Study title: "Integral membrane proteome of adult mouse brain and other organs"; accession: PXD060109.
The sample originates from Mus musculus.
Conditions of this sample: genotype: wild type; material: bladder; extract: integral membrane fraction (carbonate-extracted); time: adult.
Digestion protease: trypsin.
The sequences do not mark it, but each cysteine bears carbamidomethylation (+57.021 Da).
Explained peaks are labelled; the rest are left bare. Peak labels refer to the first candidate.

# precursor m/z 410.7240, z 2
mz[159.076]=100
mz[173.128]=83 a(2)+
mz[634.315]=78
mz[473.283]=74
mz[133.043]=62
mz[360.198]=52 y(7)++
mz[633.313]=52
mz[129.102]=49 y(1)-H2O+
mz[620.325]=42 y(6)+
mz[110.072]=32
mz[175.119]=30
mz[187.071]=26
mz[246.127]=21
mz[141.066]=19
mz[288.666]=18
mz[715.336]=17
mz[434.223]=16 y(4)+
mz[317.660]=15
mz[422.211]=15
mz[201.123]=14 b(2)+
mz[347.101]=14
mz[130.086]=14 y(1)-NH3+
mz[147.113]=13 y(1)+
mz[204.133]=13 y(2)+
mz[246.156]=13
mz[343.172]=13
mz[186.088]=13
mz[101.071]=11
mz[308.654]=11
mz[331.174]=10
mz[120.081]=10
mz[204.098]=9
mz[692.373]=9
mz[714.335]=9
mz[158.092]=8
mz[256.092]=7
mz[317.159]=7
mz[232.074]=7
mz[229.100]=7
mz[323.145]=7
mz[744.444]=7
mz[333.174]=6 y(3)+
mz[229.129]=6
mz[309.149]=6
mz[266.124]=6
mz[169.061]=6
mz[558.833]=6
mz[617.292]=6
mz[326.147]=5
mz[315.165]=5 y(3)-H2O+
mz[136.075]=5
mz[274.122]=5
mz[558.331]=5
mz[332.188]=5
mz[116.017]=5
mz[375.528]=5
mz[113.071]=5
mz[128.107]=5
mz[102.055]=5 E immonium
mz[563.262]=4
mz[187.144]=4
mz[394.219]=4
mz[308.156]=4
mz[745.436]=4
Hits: {"TVSVTEGK": "firm, 99%"}
Chemical formula: C34H61N9O14; Theoretical neutral mass: 819.4338 Da; Precursor mass error: -0.4 ppm; Matched intensity: 27%; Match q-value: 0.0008; From protein: Prostaglandin F2 receptor negative regulator (Ptgfrn, Q9WV91); Location: 286-293